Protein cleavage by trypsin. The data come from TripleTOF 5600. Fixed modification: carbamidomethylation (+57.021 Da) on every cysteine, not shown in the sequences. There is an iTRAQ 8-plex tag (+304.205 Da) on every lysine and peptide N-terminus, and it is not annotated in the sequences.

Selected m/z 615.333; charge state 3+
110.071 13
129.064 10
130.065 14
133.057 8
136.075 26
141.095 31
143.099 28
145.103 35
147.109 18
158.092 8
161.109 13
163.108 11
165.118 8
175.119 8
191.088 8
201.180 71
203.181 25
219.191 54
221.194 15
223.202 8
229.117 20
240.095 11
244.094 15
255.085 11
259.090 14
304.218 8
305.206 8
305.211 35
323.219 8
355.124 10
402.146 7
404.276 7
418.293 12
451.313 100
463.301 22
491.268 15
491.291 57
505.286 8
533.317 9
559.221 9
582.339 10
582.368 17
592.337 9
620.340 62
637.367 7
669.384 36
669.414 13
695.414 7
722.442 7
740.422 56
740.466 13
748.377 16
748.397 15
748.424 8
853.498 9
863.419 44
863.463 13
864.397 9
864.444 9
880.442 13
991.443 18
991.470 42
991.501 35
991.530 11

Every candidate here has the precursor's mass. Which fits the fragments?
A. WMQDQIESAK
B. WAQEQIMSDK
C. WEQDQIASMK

Best fit: C

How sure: 99%
Ion assignments:
- intact tag, 305.211
- y1, 451.313
- a1, 463.301
- b1, 491.291
- y2, 582.368
- a2, 592.337
- b2, 620.340
- y3, 669.384
- y4, 740.422
- b3, 748.397
- y5, 853.498
- b4, 863.419
- b5, 991.470